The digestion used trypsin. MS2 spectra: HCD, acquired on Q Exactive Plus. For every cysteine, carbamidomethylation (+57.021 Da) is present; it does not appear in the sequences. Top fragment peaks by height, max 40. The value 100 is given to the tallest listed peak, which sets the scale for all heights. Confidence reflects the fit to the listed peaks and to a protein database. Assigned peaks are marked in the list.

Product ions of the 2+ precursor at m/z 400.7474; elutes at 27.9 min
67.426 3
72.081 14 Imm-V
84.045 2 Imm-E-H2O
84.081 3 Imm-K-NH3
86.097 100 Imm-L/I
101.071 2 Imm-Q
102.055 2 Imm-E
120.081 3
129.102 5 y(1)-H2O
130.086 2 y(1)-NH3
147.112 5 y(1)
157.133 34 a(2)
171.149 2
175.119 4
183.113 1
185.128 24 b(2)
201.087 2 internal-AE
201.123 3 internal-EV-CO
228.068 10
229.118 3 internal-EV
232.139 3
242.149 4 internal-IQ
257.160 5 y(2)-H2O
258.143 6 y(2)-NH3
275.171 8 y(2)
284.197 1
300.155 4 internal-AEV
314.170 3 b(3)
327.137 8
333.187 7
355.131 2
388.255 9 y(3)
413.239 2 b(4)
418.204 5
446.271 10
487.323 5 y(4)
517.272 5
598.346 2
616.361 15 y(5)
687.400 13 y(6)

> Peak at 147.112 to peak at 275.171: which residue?
Between the peaks lies a gap of 128.059, matching glutamine (Q), for which the residue mass is 128.059.

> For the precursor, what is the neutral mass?
Subtract 1.00728 from the m/z and multiply the result by 2: 799.480 Da.

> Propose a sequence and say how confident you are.
  LAEVIQK [almost certain]

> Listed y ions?
y1, y2, y3, y4, y5 and y6.